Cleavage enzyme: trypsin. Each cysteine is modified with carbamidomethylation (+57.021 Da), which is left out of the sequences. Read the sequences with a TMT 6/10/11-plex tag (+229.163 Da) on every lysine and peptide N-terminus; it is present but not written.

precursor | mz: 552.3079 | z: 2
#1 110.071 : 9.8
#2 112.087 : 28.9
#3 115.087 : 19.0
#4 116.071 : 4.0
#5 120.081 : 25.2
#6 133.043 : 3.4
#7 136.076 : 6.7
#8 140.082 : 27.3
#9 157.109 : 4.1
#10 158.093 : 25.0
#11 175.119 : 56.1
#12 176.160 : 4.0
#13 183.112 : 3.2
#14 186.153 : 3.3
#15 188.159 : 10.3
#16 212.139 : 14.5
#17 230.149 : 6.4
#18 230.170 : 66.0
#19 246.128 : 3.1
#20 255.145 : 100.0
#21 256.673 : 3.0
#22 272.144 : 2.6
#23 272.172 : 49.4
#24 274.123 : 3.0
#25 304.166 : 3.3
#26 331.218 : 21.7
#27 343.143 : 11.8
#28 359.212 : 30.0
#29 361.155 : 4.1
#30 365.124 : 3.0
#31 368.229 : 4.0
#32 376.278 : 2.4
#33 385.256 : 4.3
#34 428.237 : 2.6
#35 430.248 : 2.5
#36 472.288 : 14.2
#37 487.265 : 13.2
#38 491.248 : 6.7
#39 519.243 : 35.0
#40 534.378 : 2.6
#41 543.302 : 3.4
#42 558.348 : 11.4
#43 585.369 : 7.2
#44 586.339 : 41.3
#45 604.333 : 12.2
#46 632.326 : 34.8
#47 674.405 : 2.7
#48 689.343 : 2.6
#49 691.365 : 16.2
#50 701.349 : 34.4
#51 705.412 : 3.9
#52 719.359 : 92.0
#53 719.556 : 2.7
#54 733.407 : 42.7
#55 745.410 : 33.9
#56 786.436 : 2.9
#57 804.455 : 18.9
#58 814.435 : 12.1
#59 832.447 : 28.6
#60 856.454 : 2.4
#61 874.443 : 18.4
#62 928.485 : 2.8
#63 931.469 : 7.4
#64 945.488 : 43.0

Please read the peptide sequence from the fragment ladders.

The 2+ precursor ion, m/z 552.3079, has neutral mass 1102.601 Da.

Beginning at water plus a proton (19.018), read the y ions from the C-terminus:
y1 175.119: +156.101 = R
y2 272.172: +97.053 = P
y3 385.256: +113.084 = L/I
y4 472.288: +87.032 = S
y5 585.369: +113.081 = L/I
Spacing between the final y ion and MH+: 518.24 = possibly C(+57.02) + E, after taking off the terminal +229.16

Starting from a proton (1.007), the b series reads from the N-terminus:
b1 359.212: +358.205 = E with the terminal +229.16
b2 519.243: +160.031 = C(+57.02)
b3 632.326: +113.083 = L/I
b4 719.359: +87.033 = S
b5 832.447: +113.088 = L/I
Last b ion to MH+ minus water: 253.15 = possibly P + R

The spectrum is assigned to ECLSLPR, calculated mass 1102.601 Da. These steps cannot tell L from I.

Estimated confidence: very strong
Annotated peaks:
112.087: imm(R-NH3)
133.043: imm(C(cam))
157.109: y1-H2O
158.093: y1-NH3
175.119: y1
230.170: intact tag
246.128: internal-CL-CO
255.145: y2-NH3
272.172: y2
274.123: internal-CL
331.218: a1
343.143: internal-CLS-H2O
359.212: b1
361.155: internal-CLS
368.229: y3-NH3
385.256: y3
472.288: y4
491.248: a2
519.243: b2
543.302: precursor-H2O^2
585.369: y5
604.333: a3
632.326: b3
691.365: a4
701.349: b4-H2O
719.359: b4
804.455: a5
814.435: b5-H2O
832.447: b5